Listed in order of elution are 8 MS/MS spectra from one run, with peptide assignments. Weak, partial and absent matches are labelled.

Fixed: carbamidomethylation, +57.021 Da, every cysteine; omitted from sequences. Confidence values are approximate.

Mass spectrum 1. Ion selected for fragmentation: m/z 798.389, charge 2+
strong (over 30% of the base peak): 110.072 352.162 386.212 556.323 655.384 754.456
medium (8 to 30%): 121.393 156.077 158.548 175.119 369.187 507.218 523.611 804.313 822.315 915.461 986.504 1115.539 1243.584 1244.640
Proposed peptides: none found

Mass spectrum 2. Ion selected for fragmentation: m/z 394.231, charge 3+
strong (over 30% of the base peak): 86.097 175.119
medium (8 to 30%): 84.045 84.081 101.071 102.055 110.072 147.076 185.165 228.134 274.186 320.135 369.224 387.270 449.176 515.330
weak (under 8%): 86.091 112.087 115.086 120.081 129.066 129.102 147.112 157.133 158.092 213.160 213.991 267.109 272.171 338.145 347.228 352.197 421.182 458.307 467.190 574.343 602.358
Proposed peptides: no reliable match
Seems to contain ions of: EAHEISGALVR (3+, m/z 394.55): y1 175.119, y2 274.186, b3 338.145, y3 387.270, y4 458.307, b4 467.190, y5 515.330, y6 602.358

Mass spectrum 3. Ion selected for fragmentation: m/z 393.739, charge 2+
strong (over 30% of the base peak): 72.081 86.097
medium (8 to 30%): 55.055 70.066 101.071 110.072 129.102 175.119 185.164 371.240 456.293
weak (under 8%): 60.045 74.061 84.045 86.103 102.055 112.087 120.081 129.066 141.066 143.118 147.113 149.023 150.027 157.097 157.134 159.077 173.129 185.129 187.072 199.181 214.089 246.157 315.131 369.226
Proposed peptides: none found

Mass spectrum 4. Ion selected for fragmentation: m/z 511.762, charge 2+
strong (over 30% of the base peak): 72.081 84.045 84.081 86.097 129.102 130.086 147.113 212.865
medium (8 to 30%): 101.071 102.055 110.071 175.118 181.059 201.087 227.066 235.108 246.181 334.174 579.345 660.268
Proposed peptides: not identified

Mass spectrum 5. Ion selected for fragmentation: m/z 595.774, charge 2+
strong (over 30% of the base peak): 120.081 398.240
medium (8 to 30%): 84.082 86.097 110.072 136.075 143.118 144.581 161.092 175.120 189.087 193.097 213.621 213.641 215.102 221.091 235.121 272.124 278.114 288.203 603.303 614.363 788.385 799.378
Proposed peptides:
1) VDGMNADAELR (confidence 0.80)
Peak identities: y1 +R 175.120, y2 +L 288.203, y5 +DAE 603.303, y7 +NA 788.385, b2 +VD 215.102, b3 +G 272.124, immonium L/I 86.097

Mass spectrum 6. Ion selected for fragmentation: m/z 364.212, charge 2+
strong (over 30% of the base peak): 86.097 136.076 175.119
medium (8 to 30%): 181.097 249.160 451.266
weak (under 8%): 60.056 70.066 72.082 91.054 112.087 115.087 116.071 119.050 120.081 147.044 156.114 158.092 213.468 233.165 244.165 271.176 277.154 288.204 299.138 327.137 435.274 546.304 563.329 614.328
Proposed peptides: no reliable match

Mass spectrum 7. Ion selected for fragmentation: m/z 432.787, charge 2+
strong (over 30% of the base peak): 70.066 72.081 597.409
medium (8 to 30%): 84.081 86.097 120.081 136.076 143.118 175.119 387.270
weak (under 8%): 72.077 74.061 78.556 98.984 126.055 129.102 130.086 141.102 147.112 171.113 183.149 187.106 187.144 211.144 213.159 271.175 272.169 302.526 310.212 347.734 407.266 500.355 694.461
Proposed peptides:
1) VAPPLVIR (confidence 0.80)
Peak identities: y1 +R 175.119, y3 +VI 387.270, y4 +L 500.355, y5 +P 597.409, y6 +P 694.461, y6^2 347.734, b2 +VA 171.113, y2-17 271.175, a2 143.118, int. PL-28 183.149, int. PL 211.144, int. LV 213.159, int. PLV 310.212, int. PPLV 407.266, immonium P 70.066, immonium V 72.081, immonium L/I 86.097

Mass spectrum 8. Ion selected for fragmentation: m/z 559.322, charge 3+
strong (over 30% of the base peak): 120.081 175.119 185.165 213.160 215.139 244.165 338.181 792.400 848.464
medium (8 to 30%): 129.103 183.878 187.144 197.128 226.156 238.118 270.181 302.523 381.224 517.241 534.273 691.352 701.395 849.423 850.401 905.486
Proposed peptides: no peptide assigned

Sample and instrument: Species: Microbacterium sp. LEw-1055. Proteins separated by SDS-PAGE, bands sliced and digested with trypsin; peptides analysed by nanoLC-MS/MS on a Q Exactive HF with a 180-min gradient. Sample conditions: strain: Viu22. The proteins had been digested by trypsin. These spectra were measured on Q Exactive HF.